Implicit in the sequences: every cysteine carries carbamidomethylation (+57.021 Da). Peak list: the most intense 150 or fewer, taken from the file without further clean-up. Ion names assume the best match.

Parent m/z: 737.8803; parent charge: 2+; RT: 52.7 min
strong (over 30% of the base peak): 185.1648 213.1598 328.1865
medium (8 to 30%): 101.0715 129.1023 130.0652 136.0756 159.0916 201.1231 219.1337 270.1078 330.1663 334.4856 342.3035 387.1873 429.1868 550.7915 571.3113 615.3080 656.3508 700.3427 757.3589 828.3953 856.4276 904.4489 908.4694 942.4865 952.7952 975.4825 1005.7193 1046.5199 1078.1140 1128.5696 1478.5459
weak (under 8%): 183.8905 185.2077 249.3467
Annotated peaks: 101.0715 Q immonium | 159.0916 W immonium | 185.1648 a2 | 201.1231 y2-H2O | 213.1598 b2 | 219.1337 y2 | 328.1865 b3 | 330.1663 y3-NH3 | 429.1868 int. NWQ | 571.3113 b6 | 700.3427 b7 | 904.4489 y7 | 942.4865 b9 | 975.4825 y8 | 1046.5199 y9 | 1128.5696 b10
Peptide: VLDTAAEKNWQVT - 99%
Mods: none; Error: -0.2 ppm; Observed mass: 1473.746 Da; Stretches of unproven order: V1-L2, K8-N9, V12-T13

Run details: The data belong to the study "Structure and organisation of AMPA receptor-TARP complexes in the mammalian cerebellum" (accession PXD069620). Species of origin: Sus scrofa domesticus. Sample conditions: material: cerebellar synaptosome AMPA receptor complexes; treatment: GluA4 nanobody (Nb74) pull-down. The protease here was trypsin. Spectra from Q Exactive Plus, fragmentation method HCD.